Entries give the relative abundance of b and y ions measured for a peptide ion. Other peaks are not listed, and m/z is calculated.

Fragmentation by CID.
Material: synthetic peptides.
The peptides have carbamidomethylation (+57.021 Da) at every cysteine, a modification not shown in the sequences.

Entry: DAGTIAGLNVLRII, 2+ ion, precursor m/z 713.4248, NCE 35
244.093	3	b3
245.186	9	y2
345.140	9	b4
401.287	18	y3
449.298	1	y8(2+)
458.225	7	b5
514.371	6	y4
529.262	7	b6
541.358	5	y10(2+)
586.283	4	b7
591.336	100	b12(2+)
591.882	32	y11(2+)
613.440	31	y5
620.393	22	y12(2+)
647.878	89	b13(2+)
655.911	9	y13(2+)
699.367	7	b8
727.482	5	y6
813.410	7	b9
840.567	2	y7
897.588	30	y8
912.479	6	b10
968.625	31	y9
1025.563	9	b11
1081.709	7	y10
1181.664	17	b12
1182.757	20	y11
1239.778	1	y12
1294.748	4	b13
1310.815	1	y13

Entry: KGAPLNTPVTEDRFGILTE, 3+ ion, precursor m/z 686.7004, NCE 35
234.152	1	b5(2+)
249.108	7	y2
257.161	1	b3
291.174	1	b6(2+)
341.698	1	b7(2+)
354.214	1	b4
362.192	10	y3
390.224	1	b8(2+)
418.237	1	y7(2+)
439.758	1	b9(2+)
467.298	1	b5
475.276	2	y4
490.282	2	b10(2+)
532.298	2	y5
540.272	2	y9(2+)
554.803	2	b11(2+)
590.796	1	y10(2+)
612.317	1	b12(2+)
640.330	1	y11(2+)
679.366	1	y6
682.388	1	b7
690.367	1	b13(2+)
739.380	1	y13(2+)
763.902	6	b14(2+)
779.441	1	b8
792.412	10	b15(2+)
796.402	1	y14(2+)
835.467	2	y7
848.954	100	b16(2+)
878.509	2	b9
901.470	2	y16(2+)
905.497	82	b17(2+)
936.989	1	y17(2+)
950.494	1	y8
956.020	50	b18(2+)
965.499	7	y18(2+)
979.557	1	b10
1079.537	1	y9
1108.600	1	b11
1180.584	1	y10
1223.627	1	b12
1279.653	1	y11
1526.796	1	b14

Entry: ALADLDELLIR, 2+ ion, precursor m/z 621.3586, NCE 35
175.119	2	y1
185.128	13	b2
256.166	10	b3
288.203	54	y2
322.211	1	y5(2+)
371.193	21	b4
401.287	54	y3
436.266	4	y7(2+)
484.277	41	b5
493.779	1	y8(2+)
514.371	25	y4
529.298	25	y9(2+)
585.840	9	y10(2+)
599.304	17	b6
643.414	26	y5
728.346	12	b7
758.441	100	y6
841.430	34	b8
871.525	37	y7
954.514	48	b9
986.552	50	y8
1057.589	94	y9
1067.598	31	b10
1170.673	1	y10

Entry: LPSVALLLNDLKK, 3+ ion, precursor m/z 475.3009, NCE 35
138.108	1	y2(2+)
147.113	1	y1
194.650	1	y3(2+)
211.144	4	b2
252.163	1	y4(2+)
275.208	1	y2
298.176	1	b3
309.184	1	y5(2+)
365.727	1	y6(2+)
388.292	1	y3
397.245	1	b4
422.269	1	y7(2+)
468.282	1	b5
478.811	1	y8(2+)
503.319	1	y4
514.329	3	y9(2+)
563.863	2	y10(2+)
581.366	2	b6
607.379	26	y11(2+)
617.362	3	y5
639.395	1	b12(2+)
655.906	100	y12(2+)
694.450	2	b7
730.446	2	y6
807.534	1	b8
843.530	1	y7
921.577	1	b9
956.614	1	y8
1027.651	1	y9
1036.604	1	b10
1126.719	1	y10
1149.688	1	b11

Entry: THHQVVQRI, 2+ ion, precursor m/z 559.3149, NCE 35
239.114	47	b2
288.203	7	y2
371.732	1	y6(2+)
376.173	12	b3
416.262	8	y3
440.262	88	y7(2+)
493.768	25	b8(2+)
504.231	5	b4
508.791	13	y8(2+)
515.330	16	y4
603.300	8	b5
614.398	17	y5
702.368	4	b6
742.457	37	y6
830.427	5	b7
879.516	100	y7

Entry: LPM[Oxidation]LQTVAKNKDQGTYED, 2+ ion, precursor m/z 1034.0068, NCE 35
358.180	6	b3
426.151	4	y3
471.264	6	b4
527.198	7	y4
535.225	7	y9(2+)
584.220	4	y5
599.273	19	y10(2+)
599.322	19	b5
634.791	2	y11(2+)
678.371	2	b12(2+)
684.326	4	y12(2+)
700.370	11	b6
712.278	50	y6
734.849	1	y13(2+)
742.401	23	b13(2+)
799.438	23	b7
821.435	27	b15(2+)
827.305	14	y7
855.421	16	y15(2+)
870.475	37	b8
902.967	64	b16(2+)
928.938	43	y16(2+)
955.400	24	y8
967.488	100	b17(2+)
977.465	34	y17(2+)
998.570	23	b9
1069.443	52	y9
1112.613	13	b10
1197.538	34	y10
1240.708	30	b11
1268.575	65	y11
1355.735	69	b12
1367.644	23	y12
1468.691	32	y13
1483.794	14	b13
1540.815	5	b14
1596.750	4	y14
1709.834	6	y15
1856.870	2	y16

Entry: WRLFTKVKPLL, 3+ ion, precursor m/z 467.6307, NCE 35
132.102	1	y1
172.097	1	b2(2+)
228.640	3	b3(2+)
245.186	4	y2
285.205	3	y5(2+)
302.174	2	b4(2+)
342.239	40	y3
343.188	18	b2
349.252	1	y6(2+)
352.698	3	b5(2+)
456.272	23	b3
466.279	1	b7(2+)
470.334	13	y4
473.310	2	y8(2+)
530.327	26	b8(2+)
569.402	71	y5
578.853	12	b9(2+)
603.340	30	b4
607.903	2	y10(2+)
635.395	100	b10(2+)
697.497	17	y6
704.388	50	b5
798.545	4	y7
832.483	11	b6
931.551	8	b7
945.613	1	y8
1058.697	1	y9
1059.646	3	b8

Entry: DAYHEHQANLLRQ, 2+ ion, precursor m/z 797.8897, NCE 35
303.178	8	y2
350.135	1	b3
377.151	1	b6(2+)
416.262	11	y3
441.180	3	b7(2+)
487.194	18	b4
490.275	6	y8(2+)
529.346	11	y4
533.720	3	b9(2+)
554.797	4	y9(2+)
590.263	6	b10(2+)
616.236	42	b5
623.326	67	y10(2+)
643.389	27	y5
646.805	4	b11(2+)
704.858	42	y11(2+)
714.426	36	y6
724.855	95	b12(2+)
740.376	100	y12(2+)
753.295	25	b6
842.484	40	y7
881.354	21	b7
952.391	11	b8
979.543	76	y8
1066.434	9	b9
1108.586	43	y9
1179.518	9	b10
1245.645	6	y10
1292.602	10	b11
1408.708	1	y11
1448.703	3	b12

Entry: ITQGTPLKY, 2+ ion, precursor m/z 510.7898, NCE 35
182.081	36	y1
215.139	38	b2
260.660	2	y4(2+)
310.176	41	y2
311.184	6	y5(2+)
343.198	6	b3
400.219	7	b4
403.724	56	y7(2+)
420.253	14	b8(2+)
423.260	4	y3
454.248	19	y8(2+)
520.313	79	y4
598.320	2	b6
621.361	14	y5
678.382	80	y6
711.404	43	b7
806.441	100	y7
839.499	85	b8
907.488	23	y8

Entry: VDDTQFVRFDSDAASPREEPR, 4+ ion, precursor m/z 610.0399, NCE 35
175.119	2	y1
201.111	1	y3(2+)
215.103	34	b2
229.458	1	y5(3+)
272.172	100	y2
314.498	2	y8(3+)
330.130	17	b3
338.177	1	y9(3+)
343.683	1	y5(2+)
376.520	1	y10(3+)
392.209	2	y6(2+)
401.214	4	y3
405.530	3	y11(3+)
431.177	19	b4
435.725	6	y7(2+)
471.244	13	y8(2+)
506.762	80	y9(2+)
554.775	4	b9(2+)
559.236	23	b5
564.276	31	y10(2+)
607.792	1	y11(2+)
636.634	3	b17(3+)
655.804	6	b11(2+)
686.358	5	y5
706.304	22	b6
713.318	13	b12(2+)
722.663	10	b19(3+)
748.836	9	b13(2+)
783.411	25	y6
784.355	24	b14(2+)
805.373	41	b7
816.890	5	y14(2+)
827.871	6	b15(2+)
866.424	2	y15(2+)
870.443	2	y7
876.397	1	b16(2+)
939.958	1	y16(2+)
941.480	1	y8
954.448	1	b17(2+)
961.474	4	b8
1012.517	1	y9
1018.969	1	b18(2+)
1054.511	1	y18(2+)
1083.490	1	b19(2+)
1108.542	1	b9
1112.025	1	y19(2+)
1169.538	1	y20(2+)
1223.569	1	b10
1310.601	1	b11
1329.603	1	y12

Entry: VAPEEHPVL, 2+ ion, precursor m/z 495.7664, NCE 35
171.113	13	b2
231.170	1	y2
233.145	1	y4(2+)
268.166	1	b3
297.666	1	y5(2+)
328.223	1	y3
362.187	1	y6(2+)
397.208	1	b4
430.219	14	b8(2+)
446.232	14	y8(2+)
465.282	3	y4
526.251	1	b5
594.325	5	y5
663.310	4	b6
723.367	3	y6
760.362	1	b7
820.420	100	y7
859.431	2	b8
891.457	2	y8

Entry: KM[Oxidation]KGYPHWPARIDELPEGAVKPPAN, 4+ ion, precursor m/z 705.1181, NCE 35
204.098	1	y2
231.131	1	b4(2+)
241.128	1	b6(3+)
276.138	1	b2
286.815	1	b7(3+)
301.151	1	y3
312.662	1	b5(2+)
313.187	1	y6(2+)
348.706	1	y7(2+)
361.189	1	b6(2+)
377.216	1	y8(2+)
381.192	4	b9(3+)
398.203	15	y4
404.233	1	b3
429.718	5	b7(2+)
441.738	1	y9(2+)
456.905	1	b11(3+)
461.254	1	b4
490.264	57	y10(2+)
494.599	1	b12(3+)
522.758	32	b8(2+)
526.298	12	y5
532.942	7	b13(3+)
546.806	2	y11(2+)
559.637	1	y16(3+)
571.284	1	b9(2+)
606.803	1	b10(2+)
611.327	1	y12(2+)
625.367	16	y6
646.001	8	b16(3+)
654.014	2	y18(3+)
668.841	3	y13(2+)
684.853	4	b11(2+)
689.016	29	b17(3+)
696.404	7	y7
699.701	1	y19(3+)
708.023	3	b18(3+)
721.370	1	b6
725.383	1	y14(2+)
731.702	27	b19(3+)
732.052	27	y20(3+)
741.395	1	b12(2+)
753.425	23	y8
786.406	1	y21(3+)
798.909	4	b13(2+)
803.433	1	y15(2+)
805.413	2	y22(3+)
807.423	2	b21(3+)
838.952	2	y16(2+)
839.774	2	b22(3+)
858.429	3	b7
863.430	10	b14(2+)
872.125	1	b23(3+)
882.468	8	y9
887.478	64	y17(2+)
897.123	21	y24(3+)
919.972	100	b15(2+)
979.521	9	y10
980.518	15	y18(2+)
1033.020	9	b17(2+)
1044.508	1	b8
1049.047	1	y19(2+)
1061.531	4	b18(2+)
1092.605	1	y11
1097.049	6	b19(2+)
1097.574	6	y20(2+)
1141.561	1	b9
1146.583	5	b20(2+)
1207.616	1	y22(2+)
1212.598	1	b10
1221.647	1	y12
1271.664	1	y23(2+)
1336.674	1	y13
1605.859	1	y15
1838.937	1	b15

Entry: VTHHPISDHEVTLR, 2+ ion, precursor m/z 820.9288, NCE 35
288.203	1	y2
338.182	5	b3
389.251	2	y3
435.227	3	y7(2+)
444.222	1	b8(2+)
475.241	17	b4
478.743	1	y8(2+)
488.319	4	y4
512.752	1	b9(2+)
535.285	1	y9(2+)
572.294	1	b5
577.273	1	b10(2+)
583.812	4	y10(2+)
617.362	1	y5
652.341	13	y11(2+)
677.331	1	b12(2+)
685.378	3	b6
720.871	15	y12(2+)
754.421	23	y6
772.410	3	b7
869.448	3	y7
887.437	11	b8
956.480	7	y8
1024.496	1	b9
1069.564	4	y9
1153.538	3	b10
1166.616	100	y10
1252.607	3	b11
1303.675	13	y11
1466.739	2	b13

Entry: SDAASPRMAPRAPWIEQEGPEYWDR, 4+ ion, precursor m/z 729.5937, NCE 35
238.616	1	y3(2+)
274.103	1	b3
290.146	6	y2
320.148	1	y4(2+)
343.167	1	b7(2+)
345.140	1	b4
404.536	1	b12(3+)
432.173	2	b5
433.196	38	y6(2+)
436.887	1	b13(3+)
444.206	4	b9(2+)
461.706	40	y7(2+)
476.225	22	y3
492.732	1	b10(2+)
526.228	9	y8(2+)
529.225	1	b6
536.609	4	b15(3+)
570.783	4	b11(2+)
579.623	24	b16(3+)
590.257	25	y9(2+)
606.301	4	b12(2+)
639.289	24	y4
644.639	2	y15(3+)
654.778	9	y10(2+)
654.828	9	b13(2+)
684.330	45	b19(3+)
685.326	37	b7
700.669	5	y17(3+)
716.681	5	b20(3+)
744.349	1	y18(3+)
747.867	26	b14(2+)
759.695	15	b21(3+)
768.331	12	y5
796.383	5	y19(3+)
804.360	100	y12(2+)
804.409	100	b15(2+)
814.050	19	b22(3+)
816.367	2	b8
828.734	2	y20(3+)
852.886	2	y13(2+)
857.745	4	y21(3+)
865.384	56	y6
868.930	99	b16(2+)
876.076	14	b23(3+)
881.424	8	y22(3+)
887.404	1	b9
888.405	3	y14(2+)
905.103	36	y23(3+)
914.419	8	b24(3+)
922.405	71	y7
932.960	45	b17(2+)
943.445	1	y24(3+)
966.455	1	y15(2+)
984.457	1	b10
997.481	72	b18(2+)
1025.992	81	b19(2+)
1051.448	21	y8
1074.518	1	b20(2+)
1139.039	9	b21(2+)
1140.558	1	b11
1179.506	5	y9
1220.571	3	b22(2+)
1286.114	1	y21(2+)
1308.549	1	y10
1308.648	1	b13